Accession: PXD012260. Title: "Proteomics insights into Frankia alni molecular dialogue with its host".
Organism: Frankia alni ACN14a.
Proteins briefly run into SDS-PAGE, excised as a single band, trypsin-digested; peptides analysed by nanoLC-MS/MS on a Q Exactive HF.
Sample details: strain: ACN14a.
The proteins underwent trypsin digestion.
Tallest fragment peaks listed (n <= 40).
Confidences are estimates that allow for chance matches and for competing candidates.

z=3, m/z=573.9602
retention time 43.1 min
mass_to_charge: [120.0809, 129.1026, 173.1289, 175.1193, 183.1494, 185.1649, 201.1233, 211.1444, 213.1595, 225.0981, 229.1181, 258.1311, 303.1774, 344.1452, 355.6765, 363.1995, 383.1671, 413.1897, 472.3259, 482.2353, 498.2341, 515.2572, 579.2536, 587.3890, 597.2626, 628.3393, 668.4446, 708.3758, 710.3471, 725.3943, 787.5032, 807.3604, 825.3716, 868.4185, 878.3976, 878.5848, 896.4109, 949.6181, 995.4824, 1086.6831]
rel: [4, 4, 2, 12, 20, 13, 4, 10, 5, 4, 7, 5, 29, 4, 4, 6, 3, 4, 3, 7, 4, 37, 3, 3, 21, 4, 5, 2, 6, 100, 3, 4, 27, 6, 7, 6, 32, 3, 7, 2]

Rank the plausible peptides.
HSGTVDLDAVPLPDGAR (confidence 0.99)

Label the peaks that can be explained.
173.1289	internal-TV-CO
175.1193	y1
183.1494	internal-PL-CO
201.1233	internal-TV
211.1444	internal-PL
225.0981	b2
229.1181	internal-DL
258.1311	y5 2+
303.1774	y3
344.1452	internal-DLD
355.6765	b7 2+
363.1995	y7 2+
383.1671	b4
413.1897	b8 2+
482.2353	b5
515.2572	y5
579.2536	b6-H2O
597.2626	b6
628.3393	y6
710.3471	b7
725.3943	y7
807.3604	b8-H2O
825.3716	b8
868.4185	a9
878.3976	b9-H2O
896.4109	b9
995.4824	b10

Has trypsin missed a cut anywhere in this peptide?
No, none.

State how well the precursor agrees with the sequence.
0.0 ppm, based on a calculated m/z of 573.9602.